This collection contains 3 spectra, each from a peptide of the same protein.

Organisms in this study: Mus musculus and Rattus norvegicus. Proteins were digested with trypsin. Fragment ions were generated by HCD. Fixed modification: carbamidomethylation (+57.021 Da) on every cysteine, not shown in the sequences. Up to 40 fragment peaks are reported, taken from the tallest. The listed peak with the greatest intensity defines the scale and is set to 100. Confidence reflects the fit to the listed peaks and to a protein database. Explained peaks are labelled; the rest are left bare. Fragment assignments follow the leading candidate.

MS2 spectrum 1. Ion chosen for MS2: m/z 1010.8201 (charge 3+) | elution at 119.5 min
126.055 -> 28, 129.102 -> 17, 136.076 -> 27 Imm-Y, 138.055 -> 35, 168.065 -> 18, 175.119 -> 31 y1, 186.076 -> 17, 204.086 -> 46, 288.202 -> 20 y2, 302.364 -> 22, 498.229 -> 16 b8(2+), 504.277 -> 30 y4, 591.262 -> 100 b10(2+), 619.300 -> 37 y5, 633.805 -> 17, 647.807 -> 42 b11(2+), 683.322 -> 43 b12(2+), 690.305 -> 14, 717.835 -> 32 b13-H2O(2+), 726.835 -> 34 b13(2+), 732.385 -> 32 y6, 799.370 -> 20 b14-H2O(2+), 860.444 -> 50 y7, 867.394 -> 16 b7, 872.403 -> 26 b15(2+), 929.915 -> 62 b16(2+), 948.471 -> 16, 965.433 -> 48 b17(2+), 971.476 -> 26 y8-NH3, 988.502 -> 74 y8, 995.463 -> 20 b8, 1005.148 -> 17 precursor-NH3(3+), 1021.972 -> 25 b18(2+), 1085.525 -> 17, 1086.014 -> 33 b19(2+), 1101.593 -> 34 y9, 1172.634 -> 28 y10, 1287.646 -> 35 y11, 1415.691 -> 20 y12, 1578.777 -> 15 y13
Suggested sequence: SELEDRHQADIASYQDAIQQLDSELR [99%]

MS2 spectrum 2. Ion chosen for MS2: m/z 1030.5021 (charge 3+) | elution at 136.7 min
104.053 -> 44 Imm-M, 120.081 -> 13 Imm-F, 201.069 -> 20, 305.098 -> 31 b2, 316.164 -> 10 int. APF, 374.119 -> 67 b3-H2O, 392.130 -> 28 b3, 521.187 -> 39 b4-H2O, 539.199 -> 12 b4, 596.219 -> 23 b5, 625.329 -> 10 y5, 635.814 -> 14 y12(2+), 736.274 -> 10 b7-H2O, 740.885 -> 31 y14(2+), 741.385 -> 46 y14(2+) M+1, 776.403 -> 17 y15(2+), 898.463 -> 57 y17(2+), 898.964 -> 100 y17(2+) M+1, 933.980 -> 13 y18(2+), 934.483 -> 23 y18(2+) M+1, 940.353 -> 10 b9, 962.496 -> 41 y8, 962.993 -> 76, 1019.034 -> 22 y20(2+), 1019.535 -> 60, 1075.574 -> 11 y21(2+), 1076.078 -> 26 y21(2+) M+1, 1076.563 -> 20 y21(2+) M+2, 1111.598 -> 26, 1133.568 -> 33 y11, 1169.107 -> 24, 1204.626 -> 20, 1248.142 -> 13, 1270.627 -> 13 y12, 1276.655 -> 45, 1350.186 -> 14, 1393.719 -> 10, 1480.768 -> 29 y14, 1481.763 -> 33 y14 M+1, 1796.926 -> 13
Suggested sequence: (ac)-MMSFGSADALLGAPFAPLHGGGSLHYSLSR [99%]

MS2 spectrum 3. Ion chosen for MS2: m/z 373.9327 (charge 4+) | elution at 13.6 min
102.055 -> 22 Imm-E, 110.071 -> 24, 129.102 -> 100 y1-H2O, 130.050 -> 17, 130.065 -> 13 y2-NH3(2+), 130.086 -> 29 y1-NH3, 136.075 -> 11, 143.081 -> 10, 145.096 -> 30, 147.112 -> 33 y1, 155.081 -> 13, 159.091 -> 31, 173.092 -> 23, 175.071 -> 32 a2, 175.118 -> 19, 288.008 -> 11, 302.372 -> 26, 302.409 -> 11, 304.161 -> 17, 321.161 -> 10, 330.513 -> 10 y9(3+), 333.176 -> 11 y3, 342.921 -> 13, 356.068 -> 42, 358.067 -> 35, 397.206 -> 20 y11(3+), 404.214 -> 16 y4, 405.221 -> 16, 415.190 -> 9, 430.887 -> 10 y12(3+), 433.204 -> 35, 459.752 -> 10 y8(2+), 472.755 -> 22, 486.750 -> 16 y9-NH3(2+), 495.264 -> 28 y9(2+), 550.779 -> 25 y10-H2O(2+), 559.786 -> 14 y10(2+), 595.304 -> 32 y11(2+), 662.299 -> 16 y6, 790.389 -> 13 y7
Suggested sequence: DSTAEAKKEEAGEK [99%]

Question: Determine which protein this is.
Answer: Neurofilament heavy polypeptide (Nefh, P19246, Mus musculus).

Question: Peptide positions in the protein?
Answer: MMSFGSADALLGAPFAPLHGGGSLHYSLSR (1-30), SELEDRHQADIASYQDAIQQLDSELR (345-370), DSTAEAKKEEAGEK (946-959).

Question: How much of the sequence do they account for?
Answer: Together they cover 70 out of 1090 residues (6%).